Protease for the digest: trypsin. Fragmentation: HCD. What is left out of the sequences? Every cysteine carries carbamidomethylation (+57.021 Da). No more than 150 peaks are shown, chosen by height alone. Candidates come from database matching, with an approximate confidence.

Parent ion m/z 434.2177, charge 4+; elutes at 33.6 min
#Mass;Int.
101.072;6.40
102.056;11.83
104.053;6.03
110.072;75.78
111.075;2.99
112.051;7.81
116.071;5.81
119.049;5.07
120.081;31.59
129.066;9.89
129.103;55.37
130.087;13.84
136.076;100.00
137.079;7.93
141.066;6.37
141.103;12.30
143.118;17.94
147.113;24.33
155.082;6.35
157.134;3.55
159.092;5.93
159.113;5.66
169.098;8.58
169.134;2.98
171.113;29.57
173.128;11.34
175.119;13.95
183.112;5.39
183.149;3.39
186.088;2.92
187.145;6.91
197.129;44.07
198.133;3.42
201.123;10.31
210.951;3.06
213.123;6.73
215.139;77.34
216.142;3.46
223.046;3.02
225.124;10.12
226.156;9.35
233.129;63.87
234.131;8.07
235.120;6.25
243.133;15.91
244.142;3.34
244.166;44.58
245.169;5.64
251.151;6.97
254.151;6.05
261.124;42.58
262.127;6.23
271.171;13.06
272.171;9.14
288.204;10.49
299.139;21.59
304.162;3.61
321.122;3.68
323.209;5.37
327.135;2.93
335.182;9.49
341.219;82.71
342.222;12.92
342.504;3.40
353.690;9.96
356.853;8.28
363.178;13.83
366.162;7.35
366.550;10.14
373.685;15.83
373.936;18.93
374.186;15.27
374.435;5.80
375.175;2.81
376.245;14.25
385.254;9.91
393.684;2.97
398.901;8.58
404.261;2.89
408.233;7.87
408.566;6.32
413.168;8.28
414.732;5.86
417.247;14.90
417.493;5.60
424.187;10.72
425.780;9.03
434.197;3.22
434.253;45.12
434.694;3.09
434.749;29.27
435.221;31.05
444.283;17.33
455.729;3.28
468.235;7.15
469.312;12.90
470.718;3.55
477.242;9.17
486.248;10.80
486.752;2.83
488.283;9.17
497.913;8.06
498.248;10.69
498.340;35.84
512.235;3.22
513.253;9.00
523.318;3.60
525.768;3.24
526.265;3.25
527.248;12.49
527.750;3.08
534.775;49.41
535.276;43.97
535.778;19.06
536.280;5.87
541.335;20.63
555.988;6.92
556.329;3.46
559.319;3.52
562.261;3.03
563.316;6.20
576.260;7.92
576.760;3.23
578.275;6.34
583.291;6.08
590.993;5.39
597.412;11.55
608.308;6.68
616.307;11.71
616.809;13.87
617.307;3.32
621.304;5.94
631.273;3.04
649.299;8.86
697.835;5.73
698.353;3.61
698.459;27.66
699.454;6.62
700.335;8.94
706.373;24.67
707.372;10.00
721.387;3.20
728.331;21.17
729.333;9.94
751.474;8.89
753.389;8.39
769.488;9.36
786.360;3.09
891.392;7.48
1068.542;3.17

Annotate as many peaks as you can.
* 147.113 = y1
* 244.166 = y2
* 341.219 = y3
* 171.113 = y3^2
* 706.373 = y6
* 353.690 = y6^2
* 486.248 = y9^2
* 1068.542 = y10
* 534.775 = y10^2
* 356.853 = y10^3
* 616.307 = y11^2
* 697.835 = y12^2
* 497.913 = y13^3
* 373.685 = y13^4
* 243.133 = b2
* 129.103 = y1-H2O
* 130.087 = y1-NH3
* 226.156 = y2-H2O
* 323.209 = y3-H2O
* 526.265 = y10-NH3^2
* 225.124 = b2-H2O
* 102.056 = a1
* 215.139 = a2
* 363.178 = int. PGAH
* 366.162 = int. HPM
* 424.187 = int. PYY
* 649.299 = int. PYYPGA
* 104.053 = imm(M)
* 110.072 = imm(H)
* 136.076 = imm(Y)
* 111.075 = imm(H) M+1
* 137.079 = imm(Y) M+1
* 216.142 = a2 M+1
* 245.169 = y2 M+1
* 342.222 = y3 M+1
* 373.936 = y13^4 M+1
* 374.186 = y13^4 M+2
* 374.435 = y13^4 M+3
* 486.752 = y9^2 M+1
* 498.248 = y13^3 M+1
* 535.276 = y10^2 M+1
* 535.778 = y10^2 M+2
* 536.280 = y10^2 M+3
* 616.809 = y11^2 M+1
* 617.307 = y11^2 M+2
* 707.372 = y6 M+1

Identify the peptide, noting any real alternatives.
ELPYYPGAHPMHPPK - 99%